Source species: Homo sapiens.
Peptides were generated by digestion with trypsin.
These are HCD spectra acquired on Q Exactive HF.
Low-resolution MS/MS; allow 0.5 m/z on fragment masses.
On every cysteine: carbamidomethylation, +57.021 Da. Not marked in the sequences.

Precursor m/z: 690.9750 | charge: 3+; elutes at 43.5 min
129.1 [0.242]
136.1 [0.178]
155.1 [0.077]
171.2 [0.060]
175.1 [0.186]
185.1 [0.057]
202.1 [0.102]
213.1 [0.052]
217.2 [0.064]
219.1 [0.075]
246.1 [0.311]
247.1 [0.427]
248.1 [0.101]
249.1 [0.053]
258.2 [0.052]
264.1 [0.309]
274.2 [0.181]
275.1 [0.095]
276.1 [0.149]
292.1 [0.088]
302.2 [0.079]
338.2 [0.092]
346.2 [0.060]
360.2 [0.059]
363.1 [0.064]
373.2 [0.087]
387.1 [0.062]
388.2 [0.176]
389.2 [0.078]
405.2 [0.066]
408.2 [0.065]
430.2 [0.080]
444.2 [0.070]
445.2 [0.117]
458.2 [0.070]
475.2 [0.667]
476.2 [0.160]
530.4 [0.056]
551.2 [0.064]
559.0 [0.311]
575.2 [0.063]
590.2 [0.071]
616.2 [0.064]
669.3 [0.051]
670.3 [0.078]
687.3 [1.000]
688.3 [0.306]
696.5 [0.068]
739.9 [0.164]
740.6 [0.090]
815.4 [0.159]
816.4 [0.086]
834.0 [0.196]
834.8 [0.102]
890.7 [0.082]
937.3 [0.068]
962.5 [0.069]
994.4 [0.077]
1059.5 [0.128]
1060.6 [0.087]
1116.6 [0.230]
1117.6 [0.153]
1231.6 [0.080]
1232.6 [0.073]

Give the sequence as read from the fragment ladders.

The uncharged mass of the precursor at m/z 690.9750 (3+) is 2069.903 Da.

In the y series, reading runs from the C-terminus and begins at water plus a proton (19.018):
y1 175.1: +156.1 = R
y2 338.2: +163.1 = Y
y3 475.2: +137.0 = H
y4 590.2: +115.0 = D
y5 687.3: +97.1 = P
y6 815.4: +128.1 = K/Q
y7 962.5: +147.1 = F
y8 1059.5: +97.0 = P
y9 1116.6: +57.1 = G
y10 1231.6: +115.0 = D
Beyond the last y ion, up to the whole peptide (MH+): 839.3 = a gap of unknown composition

b ladder, read from the N-terminal end, beginning with a proton (1.007):
b2 292.1: +291.1 = tentatively C(+57.02) + M, or K/Q + Y, order unknown
b3 405.2: +113.1 = L/I

The complement of y 1231.6 lies 435.1 from b 405.2: a gap of unknown composition

Together the steps give [gap 291.1]L[gap 435.1]DGPF(K/Q)PDHYR, with each open stretch written as its mass. I and L are not distinguished.

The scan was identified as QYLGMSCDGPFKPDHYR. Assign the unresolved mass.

QY weighs 291.122, for the gap of 291.1.
GMSC[Carbamidomethyl] weighs 435.125, for the gap of 435.1.
The peptide's calculated mass is 2069.909 Da.

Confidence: 99%
Fragment ions:
| m/z | ion |
|---|---|
| 175.1 | y1 |
| 338.2 | y2 |
| 475.2 | y3 |
| 590.2 | y4 |
| 687.3 | y5 |
| 815.4 | y6 |
| 408.2 | y6++ |
| 962.5 | y7 |
| 1059.5 | y8 |
| 530.4 | y8++ |
| 1116.6 | y9 |
| 559.0 | y9++ |
| 373.2 | y9+++ |
| 1231.6 | y10 |
| 616.2 | y10++ |
| 696.5 | y11++ |
| 739.9 | y12++ |
| 834.0 | y14++ |
| 890.7 | y15++ |
| 292.1 | b2 |
| 405.2 | b3 |
| 458.2 | y3-NH3 |
| 669.3 | y5-H2O |
| 670.3 | y5-NH3 |
| 274.2 | b2-H2O |
| 387.1 | b3-H2O |
| 388.2 | b3-NH3 |
| 444.2 | b4-H2O |
| 445.2 | b4-NH3 |
| 575.2 | b5-H2O |
| 937.3 | b8-H2O |
| 994.4 | b9-H2O |
| 264.1 | a2 |
| 136.1 | imm. Y |
| 476.2 | y3 iso1 |
| 688.3 | y5 iso1 |
| 816.4 | y6 iso1 |
| 1060.6 | y8 iso1 |
| 1117.6 | y9 iso1 |
| 1232.6 | y10 iso1 |